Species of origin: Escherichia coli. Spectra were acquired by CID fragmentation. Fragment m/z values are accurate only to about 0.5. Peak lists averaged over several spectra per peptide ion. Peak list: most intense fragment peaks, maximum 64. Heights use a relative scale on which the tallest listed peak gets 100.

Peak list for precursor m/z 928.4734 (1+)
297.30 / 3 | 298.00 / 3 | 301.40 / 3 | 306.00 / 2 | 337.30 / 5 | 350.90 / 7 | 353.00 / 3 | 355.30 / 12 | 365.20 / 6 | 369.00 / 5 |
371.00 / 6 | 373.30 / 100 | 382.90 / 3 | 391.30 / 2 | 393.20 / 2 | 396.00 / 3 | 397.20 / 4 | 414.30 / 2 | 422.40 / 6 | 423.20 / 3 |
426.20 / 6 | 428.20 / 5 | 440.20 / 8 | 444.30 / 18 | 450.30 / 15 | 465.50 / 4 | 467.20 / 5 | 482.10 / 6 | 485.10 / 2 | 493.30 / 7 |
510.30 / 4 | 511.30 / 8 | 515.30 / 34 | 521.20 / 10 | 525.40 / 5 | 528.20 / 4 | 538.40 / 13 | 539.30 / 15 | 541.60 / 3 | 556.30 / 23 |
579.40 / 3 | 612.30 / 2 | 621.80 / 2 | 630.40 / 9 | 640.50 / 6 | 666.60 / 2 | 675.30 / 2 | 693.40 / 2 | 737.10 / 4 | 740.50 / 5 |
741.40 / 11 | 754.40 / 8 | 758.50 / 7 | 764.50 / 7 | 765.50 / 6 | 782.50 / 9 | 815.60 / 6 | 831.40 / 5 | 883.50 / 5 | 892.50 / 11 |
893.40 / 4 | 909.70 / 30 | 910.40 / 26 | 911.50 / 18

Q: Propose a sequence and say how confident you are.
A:
1. LGQDAAPEK [0.99]

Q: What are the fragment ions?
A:
373.30,y3
444.30,y4
515.30,y5
630.40,y6
556.30,b6
782.50,b8
355.30,y3-H2O
741.40,y7-NH3
538.40,b6-H2O
910.40,parent-H2O

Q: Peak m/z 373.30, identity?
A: Ion: y3. m/z: 373.30. Corresponds to the last 3 residues (PEK), charge 1+.

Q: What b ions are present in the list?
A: b6 and b8.